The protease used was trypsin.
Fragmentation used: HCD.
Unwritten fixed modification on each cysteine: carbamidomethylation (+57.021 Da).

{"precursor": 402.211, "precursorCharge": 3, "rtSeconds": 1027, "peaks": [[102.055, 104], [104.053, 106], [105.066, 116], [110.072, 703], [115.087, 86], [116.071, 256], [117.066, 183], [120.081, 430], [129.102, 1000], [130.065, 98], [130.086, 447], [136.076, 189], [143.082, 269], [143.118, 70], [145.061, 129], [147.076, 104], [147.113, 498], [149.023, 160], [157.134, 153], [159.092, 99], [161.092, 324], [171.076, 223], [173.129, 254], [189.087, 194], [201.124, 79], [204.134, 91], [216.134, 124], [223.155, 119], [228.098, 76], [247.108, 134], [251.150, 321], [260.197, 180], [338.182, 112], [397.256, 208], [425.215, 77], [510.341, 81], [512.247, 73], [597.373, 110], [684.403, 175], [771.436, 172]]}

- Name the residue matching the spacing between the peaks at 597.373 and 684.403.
  It works out to 87.030, which fits serine (S) (residue mass 87.032).

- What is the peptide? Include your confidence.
  GSTSTSSSLHLK (0.99)

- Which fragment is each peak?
  110.072 [immonium H], 117.066 [a2], 129.102 [y1-H2O], 130.086 [y1-NH3], 145.061 [b2], 147.113 [y1], 228.098 [b3-H2O], 260.197 [y2], 338.182 [SLH internal], 397.256 [y3], 425.215 [SSLH internal], 510.341 [y4], 597.373 [y5], 684.403 [y6], 771.436 [y7]

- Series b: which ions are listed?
  b2.

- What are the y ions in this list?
  y1, y2, y3, y4, y5, y6 and y7.